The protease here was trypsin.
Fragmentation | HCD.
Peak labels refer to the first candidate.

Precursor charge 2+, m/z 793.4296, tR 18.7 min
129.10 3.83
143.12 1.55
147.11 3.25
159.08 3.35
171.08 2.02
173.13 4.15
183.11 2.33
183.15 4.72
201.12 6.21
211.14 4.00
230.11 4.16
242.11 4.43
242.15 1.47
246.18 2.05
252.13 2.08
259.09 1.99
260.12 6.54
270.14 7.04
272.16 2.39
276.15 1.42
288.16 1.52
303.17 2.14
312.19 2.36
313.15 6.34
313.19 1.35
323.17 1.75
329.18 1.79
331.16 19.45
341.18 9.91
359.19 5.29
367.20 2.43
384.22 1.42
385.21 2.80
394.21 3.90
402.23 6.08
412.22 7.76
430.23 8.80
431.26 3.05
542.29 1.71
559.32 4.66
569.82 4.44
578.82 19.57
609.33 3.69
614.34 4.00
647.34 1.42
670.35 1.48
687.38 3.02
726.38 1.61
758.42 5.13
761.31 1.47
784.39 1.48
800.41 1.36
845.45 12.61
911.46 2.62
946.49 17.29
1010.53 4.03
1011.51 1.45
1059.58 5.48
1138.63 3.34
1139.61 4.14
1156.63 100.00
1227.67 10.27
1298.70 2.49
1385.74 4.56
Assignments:
y1-H2O: 129.10
y1: 147.11
internal SA: 159.08
a2: 173.13
b2-H2O: 183.11
internal PL-CO: 183.15
b2: 201.12
internal PL: 211.14
internal SAA: 230.11
internal TSA-H2O: 242.11
y2: 246.18
internal TSA: 260.12
b3-H2O: 270.14
b3: 288.16
internal PLT: 312.19
internal TSAA: 331.16
b4-H2O: 341.18
b4: 359.19
a5: 402.23
b5-H2O: 412.22
b5: 430.23
y4: 431.26
y5-NH3: 542.29
y5: 559.32
y11-H2O 2+: 569.82
y11 2+: 578.82
y12 2+: 614.34
y6-NH3: 670.35
y6: 687.38
y7: 758.42
y8: 845.45
y9: 946.49
y10: 1059.58
y11-H2O: 1138.63
y11-NH3: 1139.61
y11: 1156.63
y12: 1227.67
y13: 1298.70
y14: 1385.74
Sequence: VTSAAPLTSAQQGQVK [99%]
Formula: C67H116N20O24; Calculated monoisotopic mass: 1584.8471 Da; Precursor error: -1.6 ppm; Intensity explained: 85%; Precursor neutral mass: 1584.845 Da